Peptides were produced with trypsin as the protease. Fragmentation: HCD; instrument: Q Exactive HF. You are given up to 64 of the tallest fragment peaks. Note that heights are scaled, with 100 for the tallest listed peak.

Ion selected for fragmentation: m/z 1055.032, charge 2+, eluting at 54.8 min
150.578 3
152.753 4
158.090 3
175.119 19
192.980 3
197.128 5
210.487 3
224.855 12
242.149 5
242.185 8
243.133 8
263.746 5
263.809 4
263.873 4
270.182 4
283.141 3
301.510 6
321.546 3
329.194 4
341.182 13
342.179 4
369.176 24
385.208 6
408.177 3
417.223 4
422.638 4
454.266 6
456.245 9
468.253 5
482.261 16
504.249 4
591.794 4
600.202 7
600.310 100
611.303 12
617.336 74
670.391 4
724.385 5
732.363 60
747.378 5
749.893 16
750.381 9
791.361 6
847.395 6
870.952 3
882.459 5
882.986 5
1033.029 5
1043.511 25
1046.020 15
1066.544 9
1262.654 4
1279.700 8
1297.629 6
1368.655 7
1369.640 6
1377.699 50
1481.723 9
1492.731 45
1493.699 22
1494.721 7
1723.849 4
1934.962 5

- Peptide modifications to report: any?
  Yes, the peptide is modified: cyclisation to pyroglutamate on the N-terminus.

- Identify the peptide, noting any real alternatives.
  [Gln->pyro-Glu]-QTGVLELADRPVDDLSGGQR
How sure: 99%

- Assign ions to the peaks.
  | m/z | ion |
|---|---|
| 175.119 | y1 +R |
| 417.223 | y4 +GGQ |
| 504.249 | y5 +S |
| 617.336 | y6 +L |
| 732.363 | y7 +D |
| 847.395 | y8 +D |
| 1043.511 | y10 +PV |
| 600.310 | y11++ +R |
| 749.893 | y14++ +LAD |
| 870.952 | y16++ +LE |
| 369.176 | b4 |
| 482.261 | b5 +L |
| 611.303 | b6 +E |
| 724.385 | b7 +L |
| 1066.544 | b10 +ADR |
| 1262.654 | b12 +PV |
| 1377.699 | b13 +D |
| 1492.731 | b14 +D |
| 1934.962 | b19 |
| 158.090 | y1-NH3 |
| 591.794 | y11-NH3++ |
| 1297.629 | y12-NH3 |
| 1368.655 | y13-NH3 |
| 1481.723 | y14-NH3 |
| 1723.849 | y16-NH3 |
| 341.182 | a4 |
| 454.266 | a5 |
| 1046.020 | p-H2O++ |
| 197.128 | int(PV) |
| 243.133 | int(LE) |
| 270.182 | int(GVL) |
| 468.253 | int(DRPV) |